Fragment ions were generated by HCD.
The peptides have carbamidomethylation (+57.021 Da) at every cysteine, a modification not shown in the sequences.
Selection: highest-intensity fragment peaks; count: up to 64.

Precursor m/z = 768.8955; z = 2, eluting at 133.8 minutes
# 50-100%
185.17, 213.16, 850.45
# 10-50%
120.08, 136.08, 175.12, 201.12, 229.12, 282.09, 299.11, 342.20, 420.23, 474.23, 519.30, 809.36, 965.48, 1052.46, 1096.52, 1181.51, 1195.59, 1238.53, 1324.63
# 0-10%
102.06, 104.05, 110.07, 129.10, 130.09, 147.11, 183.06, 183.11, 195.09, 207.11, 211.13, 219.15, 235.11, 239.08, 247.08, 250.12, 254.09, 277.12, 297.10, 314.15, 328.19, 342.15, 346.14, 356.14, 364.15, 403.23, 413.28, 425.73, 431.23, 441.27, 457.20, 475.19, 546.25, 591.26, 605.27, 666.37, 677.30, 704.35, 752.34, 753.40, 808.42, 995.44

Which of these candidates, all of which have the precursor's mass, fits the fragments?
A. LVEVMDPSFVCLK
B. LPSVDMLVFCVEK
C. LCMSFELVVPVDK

LVEVMDPSFVCLK, labeled A. b and y ions that find a matching peak: 14 for A, 1 for B and 1 for C.

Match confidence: 0.99
Assignments: Imm-E at 102.06 | Imm-M at 104.05 | Imm-F at 120.08 | y1-H2O at 129.10 | y1-NH3 at 130.09 | y1 at 147.11 | a2 at 185.17 | internal VE-CO at 201.12 | internal SF-CO at 207.11 | b2 at 213.16 | internal VE at 229.12 | internal SF at 235.11 | internal MD at 247.08 | internal VEV at 328.19 | b3 at 342.20 | internal VMD at 346.14 | a4 at 413.28 | y3 at 420.23 | y7 2+ at 425.73 | internal PSFV at 431.23 | b4 at 441.27 | internal EVMD at 475.19 | y4 at 519.30 | internal PSFVC at 591.26 | y5 at 666.37 | internal PSFVCL at 704.35 | y6 at 753.40 | y7 at 850.45 | y8 at 965.48 | y9 at 1096.52 | y10 at 1195.59 | y11 at 1324.63